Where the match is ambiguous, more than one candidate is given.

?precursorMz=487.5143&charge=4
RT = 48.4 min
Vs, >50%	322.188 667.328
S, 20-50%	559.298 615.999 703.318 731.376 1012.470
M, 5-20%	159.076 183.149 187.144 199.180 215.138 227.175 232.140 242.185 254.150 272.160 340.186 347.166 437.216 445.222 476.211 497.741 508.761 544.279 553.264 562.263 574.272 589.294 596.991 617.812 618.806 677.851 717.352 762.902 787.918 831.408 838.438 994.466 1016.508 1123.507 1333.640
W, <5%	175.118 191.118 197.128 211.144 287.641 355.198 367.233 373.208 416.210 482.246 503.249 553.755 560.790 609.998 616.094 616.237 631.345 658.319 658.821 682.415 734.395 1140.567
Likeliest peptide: TGITLKPLEYKEHDFR, probability 0.99
Mass error: +1.0 ppm
Bonds covered: 15 of 15
Source protein: Myosin-binding protein C, fast-type (Mybpc2, Q5XKE0)
Residues: 1025-1040
Protein's organism: Mus musculus
Measured neutral mass: 1946.028 Da
Order taken from the database: none
Identified fragments: b2 (159.076), y1 (175.118), internal-PL-CO (183.149), internal-IT-CO (187.144), internal-IT-H2O (197.128), internal-PL (211.144), internal-IT (215.138), internal-LK (242.185), b3-H2O (254.150), b3 (272.160), y4++ (287.641), y2 (322.188), internal-PLE (340.186), b4-H2O (355.198), b4 (373.208), y6++ (416.210), y3 (437.216), y10+++ (445.222), y7++ (497.741), internal-PLEY (503.249), y8-NH3++ (553.755), y13+++ (559.298), y8++ (562.263), y4 (574.272), y14+++ (596.991), y15+++ (615.999), y9++ (618.806), internal-PLEYK (631.345), y10-H2O++ (658.319), y10-NH3++ (658.821), y10++ (667.328), y5 (703.318), y11++ (731.376), y12++ (787.918), y6 (831.408), y13++ (838.438), y7 (994.466), y8 (1123.507), y10 (1333.640)

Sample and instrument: Sample origin: Mus musculus. Experimental condition: material: tibialis anterior muscle (pooled); extract: diGly (K-ε-GG) ubiquitin remnant peptide enrichment. Peptides were generated by digestion with trypsin. These are HCD spectra acquired on Orbitrap Fusion Lumos.